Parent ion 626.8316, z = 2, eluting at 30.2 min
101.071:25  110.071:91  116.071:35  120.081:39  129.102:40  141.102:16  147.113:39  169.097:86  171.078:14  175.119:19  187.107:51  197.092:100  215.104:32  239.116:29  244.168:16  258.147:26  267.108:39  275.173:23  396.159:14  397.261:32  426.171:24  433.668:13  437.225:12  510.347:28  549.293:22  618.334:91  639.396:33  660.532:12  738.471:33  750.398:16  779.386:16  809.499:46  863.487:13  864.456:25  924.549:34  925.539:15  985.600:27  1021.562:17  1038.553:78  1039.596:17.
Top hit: [Acetyl]-TANDAVELHIK (very high)
PTMs: acetylation on the N-terminus
Monoisotopic mass: 1251.6459 Da
Backbone bonds with an ion: 7 of 10
Protein match: Prostaglandin F2 receptor negative regulator (PTGFRN, Q9P2B2)
Position in protein: 97-107
Order not shown by the fragments: T1-A2, N3-D4, H9-I10
Assignments:
101.071:25 [?]  110.071:91 [imm H]  116.071:35 [a1]  120.081:39 [?]  129.102:40 [y1-H2O]  141.102:16 [?]  147.113:39 [y1]  169.097:86 [?]  171.078:14 [?]  175.119:19 [?]  187.107:51 [a2]  197.092:100 [b2-H2O]  215.104:32 [b2]  239.116:29 [?]  244.168:16 [?]  258.147:26 [?]  267.108:39 [?]  275.173:23 [?]  396.159:14 [?]  397.261:32 [y3]  426.171:24 [b4-H2O]  433.668:13 [?]  437.225:12 [?]  510.347:28 [y4]  549.293:22 [?]  618.334:91 [parent-NH3^2]  639.396:33 [y5]  660.532:12 [?]  738.471:33 [y6]  750.398:16 [?]  779.386:16 [?]  809.499:46 [y7]  863.487:13 [?]  864.456:25 [?]  924.549:34 [?]  925.539:15 [?]  985.600:27 [?]  1021.562:17 [y9-NH3]  1038.553:78 [y9]  1039.596:17 [?].

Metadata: The material is from Homo sapiens. Enzyme: trypsin. For these spectra the fragmentation method was HCD.